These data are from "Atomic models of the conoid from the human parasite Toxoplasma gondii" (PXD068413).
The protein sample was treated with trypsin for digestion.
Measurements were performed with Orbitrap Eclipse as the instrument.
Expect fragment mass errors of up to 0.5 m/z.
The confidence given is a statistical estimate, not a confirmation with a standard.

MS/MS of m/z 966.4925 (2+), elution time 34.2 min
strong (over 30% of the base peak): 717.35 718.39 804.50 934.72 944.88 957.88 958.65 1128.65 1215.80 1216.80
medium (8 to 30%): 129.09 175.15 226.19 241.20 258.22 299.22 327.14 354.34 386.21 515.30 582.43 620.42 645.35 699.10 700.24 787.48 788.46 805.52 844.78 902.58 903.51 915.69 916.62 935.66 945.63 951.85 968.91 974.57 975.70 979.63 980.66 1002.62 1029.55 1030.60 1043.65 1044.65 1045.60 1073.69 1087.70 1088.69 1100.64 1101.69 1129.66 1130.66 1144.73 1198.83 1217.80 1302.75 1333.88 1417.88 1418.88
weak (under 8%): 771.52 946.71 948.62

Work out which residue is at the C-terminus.
R (arginine).

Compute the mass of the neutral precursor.
Multiplying (m/z − 1.00728) by 2 gives a neutral mass of 1930.970 Da.

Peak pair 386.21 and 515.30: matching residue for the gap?
The residue mass of glutamate (E) is 129.04, which matches the gap of 129.09.

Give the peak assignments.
[(175.15, "y1 +R"), (620.42, "y6"), (804.50, "y8 +PS"), (903.51, "y9 +V"), (974.57, "y10 +A"), (1087.70, "y11 +L"), (1215.80, "y12 +Q"), (1417.88, "y14 +SD"), (258.22, "b2 +TR"), (386.21, "b3 +Q"), (515.30, "b4 +E"), (717.35, "b6 +SD"), (1029.55, "b9 +QLA"), (1128.65, "b10 +V"), (787.48, "y8-17"), (241.20, "b2-17"), (1100.64, "a10"), (957.88, "parent-18^2+"), (718.39, "b6 M+1"), (788.46, "y8-17 M+1"), (805.52, "y8 M+1"), (1030.60, "b9 M+1"), (1088.69, "y11 M+1"), (1129.66, "b10 M+1"), (1216.80, "y12 M+1"), (1418.88, "y14 M+1")]

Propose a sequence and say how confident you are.
TRQESDQLAVPSATSVSR (0.99)

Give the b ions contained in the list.
b2, b3, b4, b6, b9 and b10.